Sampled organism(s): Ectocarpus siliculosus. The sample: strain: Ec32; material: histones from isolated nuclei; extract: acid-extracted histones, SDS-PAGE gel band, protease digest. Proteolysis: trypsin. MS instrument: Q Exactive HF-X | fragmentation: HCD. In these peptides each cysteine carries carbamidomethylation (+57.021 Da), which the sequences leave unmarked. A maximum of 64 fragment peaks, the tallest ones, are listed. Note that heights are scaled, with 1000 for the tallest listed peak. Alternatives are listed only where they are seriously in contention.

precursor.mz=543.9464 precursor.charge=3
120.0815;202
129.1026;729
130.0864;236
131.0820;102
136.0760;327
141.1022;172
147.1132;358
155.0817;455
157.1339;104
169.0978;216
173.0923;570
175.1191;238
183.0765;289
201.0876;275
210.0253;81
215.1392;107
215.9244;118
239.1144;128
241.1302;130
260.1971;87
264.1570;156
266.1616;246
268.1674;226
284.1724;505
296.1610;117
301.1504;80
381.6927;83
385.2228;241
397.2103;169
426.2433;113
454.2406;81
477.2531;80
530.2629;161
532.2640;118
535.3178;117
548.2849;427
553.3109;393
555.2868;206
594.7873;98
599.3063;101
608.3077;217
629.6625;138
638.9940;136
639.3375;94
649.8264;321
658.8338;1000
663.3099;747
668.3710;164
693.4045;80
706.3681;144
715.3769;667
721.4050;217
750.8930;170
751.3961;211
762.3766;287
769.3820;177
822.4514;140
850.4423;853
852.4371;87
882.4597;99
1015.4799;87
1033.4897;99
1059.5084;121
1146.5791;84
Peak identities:
y1-H2O: 129.10
y1-NH3: 130.09
Y immonium: 136.08
internal PA-CO: 141.10
y1: 147.11
internal PA: 169.10
a2: 173.09
b2-H2O: 183.08
b2: 201.09
internal IT: 215.14
internal TH: 239.11
y2-H2O: 266.16
y2: 284.17
b3-H2O: 296.16
y6^2+: 381.69
y3: 385.22
b4-H2O: 397.21
internal TRPA: 426.24
internal RPAE: 454.24
y12^3+: 477.25
y9^2+: 530.26
y4: 548.28
b5-H2O: 553.31
y10-H2O^2+: 599.31
y10^2+: 608.31
y11-H2O^2+: 649.83
y11^2+: 658.83
y5: 663.31
b6: 668.37
y12-H2O^2+: 706.37
y12^2+: 715.38
b7-H2O: 721.41
y13^2+: 750.89
y13^2+ iso1: 751.40
y6: 762.38
b8-H2O: 850.44
y9: 1059.51
Best hit: EAITRPAEVDYTHK (0.99)
Molecular formula: C71H112N20O24
Intensity explained: 75%
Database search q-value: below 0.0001
Organism: Ectocarpus siliculosus